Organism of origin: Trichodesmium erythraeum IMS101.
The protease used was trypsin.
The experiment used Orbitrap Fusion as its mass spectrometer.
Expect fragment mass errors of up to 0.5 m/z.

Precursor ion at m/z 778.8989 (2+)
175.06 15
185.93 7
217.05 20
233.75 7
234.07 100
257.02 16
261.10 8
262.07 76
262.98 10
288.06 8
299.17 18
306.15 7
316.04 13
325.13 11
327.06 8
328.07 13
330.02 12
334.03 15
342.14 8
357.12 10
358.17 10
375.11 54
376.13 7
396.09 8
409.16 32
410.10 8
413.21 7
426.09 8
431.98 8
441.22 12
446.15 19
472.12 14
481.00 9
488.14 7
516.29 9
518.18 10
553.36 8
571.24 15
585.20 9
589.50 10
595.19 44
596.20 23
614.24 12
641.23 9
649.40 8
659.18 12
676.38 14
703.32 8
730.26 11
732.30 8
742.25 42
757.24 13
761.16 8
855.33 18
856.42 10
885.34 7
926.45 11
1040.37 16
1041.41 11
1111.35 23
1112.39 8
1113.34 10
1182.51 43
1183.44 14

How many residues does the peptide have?
13 residues long.

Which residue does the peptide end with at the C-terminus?
K = lysine.

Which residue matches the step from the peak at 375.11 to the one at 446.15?
The spacing of 71.04 matches alanine (A), whose residue mass is 71.04.

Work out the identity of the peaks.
{"234.07": "a2", "262.07": "y2 or b2", "375.11": "b3", "595.19": "y4", "1182.51": "y10", "742.25": "y5", "409.16": "y3", "1111.35": "y9", "446.15": "b4", "855.33": "y6", "1040.37": "y8", "1183.44": "y10 isotope", "614.24": "b6-NH3", "1041.41": "y8 isotope", "926.45": "y7", "358.17": "b3-NH3", "856.42": "y6 isotope", "357.12": "b3-H2O", "410.10": "y3 isotope", "1112.39": "y9 isotope", "376.13": "b3 isotope"}

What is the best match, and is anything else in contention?
NFLAANALFWFDK
Estimated confidence: very strong
Competing matches: nothing close

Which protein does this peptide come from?
1,4-alpha-glucan branching enzyme GlgB (glgB, Q114I1), residues 410 to 422.

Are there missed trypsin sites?
No missed sites.

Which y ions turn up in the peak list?
y3, y4, y5, y6, y7, y8, y9 and y10.